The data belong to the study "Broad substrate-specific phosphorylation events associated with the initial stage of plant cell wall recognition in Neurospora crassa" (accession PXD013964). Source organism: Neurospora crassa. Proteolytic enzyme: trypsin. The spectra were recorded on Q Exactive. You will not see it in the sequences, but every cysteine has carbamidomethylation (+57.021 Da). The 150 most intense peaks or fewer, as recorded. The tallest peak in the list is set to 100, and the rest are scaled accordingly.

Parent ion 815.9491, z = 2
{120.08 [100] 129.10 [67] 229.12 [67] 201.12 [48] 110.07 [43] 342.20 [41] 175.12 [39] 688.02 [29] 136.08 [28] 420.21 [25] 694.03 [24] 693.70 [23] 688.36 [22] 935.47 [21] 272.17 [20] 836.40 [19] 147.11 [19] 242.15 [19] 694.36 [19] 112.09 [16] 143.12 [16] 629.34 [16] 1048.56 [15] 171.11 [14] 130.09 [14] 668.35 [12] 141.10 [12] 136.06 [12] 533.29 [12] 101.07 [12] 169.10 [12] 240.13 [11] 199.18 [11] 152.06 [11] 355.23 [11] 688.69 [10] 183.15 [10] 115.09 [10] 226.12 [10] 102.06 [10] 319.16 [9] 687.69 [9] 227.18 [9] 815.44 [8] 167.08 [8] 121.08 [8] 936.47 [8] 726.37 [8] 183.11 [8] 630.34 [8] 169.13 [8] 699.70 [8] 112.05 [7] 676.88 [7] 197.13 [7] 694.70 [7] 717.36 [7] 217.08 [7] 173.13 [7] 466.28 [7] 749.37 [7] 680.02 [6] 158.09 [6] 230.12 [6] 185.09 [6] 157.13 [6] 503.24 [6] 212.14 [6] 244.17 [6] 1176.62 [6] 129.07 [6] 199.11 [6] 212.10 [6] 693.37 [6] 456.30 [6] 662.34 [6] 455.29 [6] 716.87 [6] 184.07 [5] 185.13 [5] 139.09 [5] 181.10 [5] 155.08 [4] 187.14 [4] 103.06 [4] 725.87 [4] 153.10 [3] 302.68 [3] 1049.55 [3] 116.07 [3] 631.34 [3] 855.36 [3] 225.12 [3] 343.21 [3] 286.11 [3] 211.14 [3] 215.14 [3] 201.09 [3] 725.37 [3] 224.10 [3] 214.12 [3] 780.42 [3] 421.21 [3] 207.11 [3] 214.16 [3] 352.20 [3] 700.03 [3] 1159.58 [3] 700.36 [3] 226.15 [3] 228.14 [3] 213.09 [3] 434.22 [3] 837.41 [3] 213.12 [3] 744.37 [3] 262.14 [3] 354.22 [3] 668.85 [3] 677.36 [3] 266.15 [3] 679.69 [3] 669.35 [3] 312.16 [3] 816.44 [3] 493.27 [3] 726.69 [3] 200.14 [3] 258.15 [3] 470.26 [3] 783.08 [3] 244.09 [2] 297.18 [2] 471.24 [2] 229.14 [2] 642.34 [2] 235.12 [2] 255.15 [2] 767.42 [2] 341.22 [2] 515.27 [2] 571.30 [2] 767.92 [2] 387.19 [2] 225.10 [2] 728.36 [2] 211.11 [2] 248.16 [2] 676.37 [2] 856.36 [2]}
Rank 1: DIILQIVSSEITGDK [0.99]
Monoisotopic mass: 1629.8825 Da; Cleavages seen: 13 of 14; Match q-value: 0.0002; Protein: Large ribosomal subunit protein uL18 (rpl-5, O59953); Protein's organism: Neurospora crassa; Precursor neutral mass: 1629.884 Da
Identified fragments: y1 (147.11), y2 (262.14), y3 (319.16), y4 (420.21), y5 (533.29), y6 (662.34), y7 (749.37), y8 (836.40), y9 (935.47), y10 (1048.56), y11 (1176.62), b2 (229.12), b3 (342.20), b4 (455.29), y1-18 (129.10), y1-17 (130.09), y11-17 (1159.58), b2-18 (211.11), a2 (201.12), internal QIV (341.22), internal ILQ (355.23), imm. Q (101.07), imm. E (102.06), b2 13C (230.12), b3 13C (343.21), y4 13C (421.21), y8 13C (837.41), y9 13C (936.47)